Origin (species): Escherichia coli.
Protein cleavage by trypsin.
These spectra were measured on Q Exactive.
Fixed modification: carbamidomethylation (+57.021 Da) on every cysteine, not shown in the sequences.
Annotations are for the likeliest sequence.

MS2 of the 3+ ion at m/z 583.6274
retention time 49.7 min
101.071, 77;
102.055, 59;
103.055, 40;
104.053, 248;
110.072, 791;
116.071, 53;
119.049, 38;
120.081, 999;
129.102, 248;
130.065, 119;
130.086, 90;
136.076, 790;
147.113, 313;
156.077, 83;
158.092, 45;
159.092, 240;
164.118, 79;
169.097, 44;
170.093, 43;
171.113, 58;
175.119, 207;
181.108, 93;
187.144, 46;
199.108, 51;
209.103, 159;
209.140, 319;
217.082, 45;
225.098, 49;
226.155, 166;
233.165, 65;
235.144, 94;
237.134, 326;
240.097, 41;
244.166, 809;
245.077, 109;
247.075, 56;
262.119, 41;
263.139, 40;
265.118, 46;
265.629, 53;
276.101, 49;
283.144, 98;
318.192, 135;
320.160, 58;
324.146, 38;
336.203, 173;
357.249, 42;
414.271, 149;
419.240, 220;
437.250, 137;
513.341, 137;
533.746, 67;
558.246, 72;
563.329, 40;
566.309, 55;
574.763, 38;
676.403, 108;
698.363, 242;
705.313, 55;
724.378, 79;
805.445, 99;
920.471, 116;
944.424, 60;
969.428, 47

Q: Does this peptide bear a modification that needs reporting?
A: The answer is no.

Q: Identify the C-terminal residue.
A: It is lysine (K).

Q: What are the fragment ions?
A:
102.055 → immonium E
104.053 → immonium M
110.072 → immonium H
120.081 → immonium F
129.102 → y1-18
130.086 → y1-17
136.076 → immonium Y
147.113 → y1
171.113 → int. GL
209.140 → a2
217.082 → int. DE-28
226.155 → y2-18
235.144 → int. YV-28
237.134 → b2
244.166 → y2
245.077 → int. DE
247.075 → int. MD
262.119 → int. FN
263.139 → int. YV
318.192 → b3-18
320.160 → int. YVG
336.203 → b3
357.249 → y3
414.271 → y4
419.240 → b4-18
437.250 → b4
513.341 → y5
566.309 → b5-18
574.763 → y10-17(2+)
676.403 → y6
698.363 → b6
805.445 → y7
920.471 → y8
944.424 → b8

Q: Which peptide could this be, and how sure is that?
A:
- HVVTFNMDEYVGLPK (0.99)

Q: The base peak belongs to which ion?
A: m/z 120.081 is due to immonium F, that is, the immonium ion of phenylalanine.

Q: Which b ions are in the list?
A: b2, b3, b4, b6 and b8.

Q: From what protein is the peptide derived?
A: Glucosamine-6-phosphate deaminase (nagB, P0A760), residues 65 to 79.